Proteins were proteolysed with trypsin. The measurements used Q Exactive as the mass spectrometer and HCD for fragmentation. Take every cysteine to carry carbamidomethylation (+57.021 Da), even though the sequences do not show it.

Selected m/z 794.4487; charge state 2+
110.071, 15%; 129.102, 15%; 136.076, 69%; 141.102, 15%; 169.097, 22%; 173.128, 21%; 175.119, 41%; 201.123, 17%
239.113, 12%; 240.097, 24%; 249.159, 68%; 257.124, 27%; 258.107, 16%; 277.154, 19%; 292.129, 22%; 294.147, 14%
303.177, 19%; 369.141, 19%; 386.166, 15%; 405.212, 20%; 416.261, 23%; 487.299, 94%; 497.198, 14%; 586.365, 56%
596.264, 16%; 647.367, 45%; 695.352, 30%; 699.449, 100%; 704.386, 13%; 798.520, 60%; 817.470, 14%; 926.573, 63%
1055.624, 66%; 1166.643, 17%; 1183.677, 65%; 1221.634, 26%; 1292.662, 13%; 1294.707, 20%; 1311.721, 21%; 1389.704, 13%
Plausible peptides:
1. IYQQEQVLVALQR 50%
2. LYQQEQVLVALQR 50%
Mass alone cannot separate the I and L versions.
Precursor neutral mass: 1586.883 Da
Fragment matches, assuming the first: 136.076 -> imm(Y) | 175.119 -> y1 | 240.097 -> QE-H2O internal | 249.159 -> a2 | 257.124 -> QQ internal | 258.107 -> QE internal | 277.154 -> b2 | 292.129 -> YQ internal | 303.177 -> y2 | 386.166 -> QQE internal | 405.212 -> b3 | 416.261 -> y3 | 487.299 -> y4 | 586.365 -> y5 | 647.367 -> y11-H2O++ | 699.449 -> y6 | 798.520 -> y7 | 926.573 -> y8 | 1055.624 -> y9 | 1166.643 -> y10-NH3 | 1183.677 -> y10 | 1294.707 -> y11-NH3